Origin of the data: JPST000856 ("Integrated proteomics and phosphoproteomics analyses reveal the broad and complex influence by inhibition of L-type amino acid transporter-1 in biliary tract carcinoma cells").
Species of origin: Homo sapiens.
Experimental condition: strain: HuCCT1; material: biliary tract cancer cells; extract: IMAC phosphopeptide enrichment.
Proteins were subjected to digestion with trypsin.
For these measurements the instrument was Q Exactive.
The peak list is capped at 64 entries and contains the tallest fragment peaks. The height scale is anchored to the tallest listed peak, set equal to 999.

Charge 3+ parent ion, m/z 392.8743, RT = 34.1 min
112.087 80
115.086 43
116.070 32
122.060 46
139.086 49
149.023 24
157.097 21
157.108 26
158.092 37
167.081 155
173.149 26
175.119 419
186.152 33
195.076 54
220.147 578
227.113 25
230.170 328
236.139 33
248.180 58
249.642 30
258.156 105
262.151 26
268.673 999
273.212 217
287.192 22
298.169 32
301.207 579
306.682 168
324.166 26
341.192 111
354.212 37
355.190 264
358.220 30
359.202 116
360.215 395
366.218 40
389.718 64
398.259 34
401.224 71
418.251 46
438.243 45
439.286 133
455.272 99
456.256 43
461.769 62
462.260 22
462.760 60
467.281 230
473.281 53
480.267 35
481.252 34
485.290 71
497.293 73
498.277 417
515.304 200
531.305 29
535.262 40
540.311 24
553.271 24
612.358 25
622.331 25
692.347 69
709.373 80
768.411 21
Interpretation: [+229.1629]-APS[+79.9663]PPSRR
Confidence: near certain, 99%
Modifications: a TMT 6/10/11-plex tag on the N-terminus and phosphorylation on S3; Formula: C44[13C]4H83N15[15N]O16P; Precursor mass error: -0.4 ppm; Explained intensity: 50%; Bond coverage: 6 of 7; Species: Homo sapiens; Precursor neutral mass: 1175.601 Da
Peak assignments:
- b1, 301.207
- y1, 175.119
- y4-NH3, 498.277
- precursor-H3PO4(3+), 360.215
- tag ion, 230.170
- b3-H3PO4, 467.281
- a1, 273.212
- y4, 515.304
- y5(2+), 306.682
- y6-H3PO4(2+), 341.192
- y4(2+), 258.156
- immonium R-NH3, 112.087
- y4-H2O, 497.293
- y3-NH3, 401.224
- y7-H3PO4(2+), 389.718
- y3, 418.251
- int. PPSR, 438.243
- y1-NH3, 158.092
- b2, 398.259
- y5-NH3(2+), 298.169
- y4-NH3(2+), 249.642
- y1-H2O, 157.108
- y5, 612.358